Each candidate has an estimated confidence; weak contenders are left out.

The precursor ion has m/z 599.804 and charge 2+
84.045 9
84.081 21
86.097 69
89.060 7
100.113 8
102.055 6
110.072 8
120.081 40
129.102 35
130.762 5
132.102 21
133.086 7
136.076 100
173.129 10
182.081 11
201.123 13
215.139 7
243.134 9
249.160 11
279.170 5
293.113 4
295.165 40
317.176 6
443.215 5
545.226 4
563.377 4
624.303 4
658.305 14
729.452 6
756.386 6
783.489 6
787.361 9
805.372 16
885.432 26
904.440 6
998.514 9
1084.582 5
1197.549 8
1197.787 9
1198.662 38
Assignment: IEEASGAFVYL
P(correct): 99%
Runners-up: -
Molecular formula: C56H83N11O18; Share of listed intensity explained: 57%; Cleavages seen: 6 of 10; Protein: Tyrosine-protein phosphatase non-receptor type 6 (PTPN6, P29350); Protein positions: 199-209; Taxon: Homo sapiens; Precursor neutral mass: 1197.593 Da; Order taken from the database: I1-E2, E3-A4, S5-A7
What each peak is:
84.045 9 imm. E-H2O
84.081 21 unassigned
86.097 69 imm. L/I
89.060 7 unassigned
100.113 8 unassigned
102.055 6 imm. E
110.072 8 unassigned
120.081 40 imm. F
129.102 35 unassigned
130.762 5 unassigned
132.102 21 y1
133.086 7 unassigned
136.076 100 imm. Y
173.129 10 unassigned
182.081 11 unassigned
201.123 13 unassigned
215.139 7 a2
243.134 9 b2
249.160 11 unassigned
279.170 5 unassigned
293.113 4 unassigned
295.165 40 y2
317.176 6 unassigned
443.215 5 b4
545.226 4 unassigned
563.377 4 unassigned
624.303 4 unassigned
658.305 14 b7
729.452 6 unassigned
756.386 6 y7
783.489 6 unassigned
787.361 9 b8-H2O
805.372 16 b8
885.432 26 unassigned
904.440 6 b9
998.514 9 unassigned
1084.582 5 unassigned
1197.549 8 unassigned
1197.787 9 unassigned
1198.662 38 unassigned

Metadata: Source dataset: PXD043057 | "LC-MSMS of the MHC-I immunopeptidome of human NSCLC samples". Organism: Homo sapiens. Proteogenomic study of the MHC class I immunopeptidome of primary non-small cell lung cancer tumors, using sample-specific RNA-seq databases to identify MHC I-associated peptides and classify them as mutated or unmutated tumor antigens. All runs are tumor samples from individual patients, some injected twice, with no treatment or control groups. Sample conditions: material: lung tumor tissue; clinical group: non-small cell lung carcinoma; extract: MHC class I immunoprecipitation (W6/32), eluted peptides. The peptides were measured without protease digestion. Data acquired on orbitrap.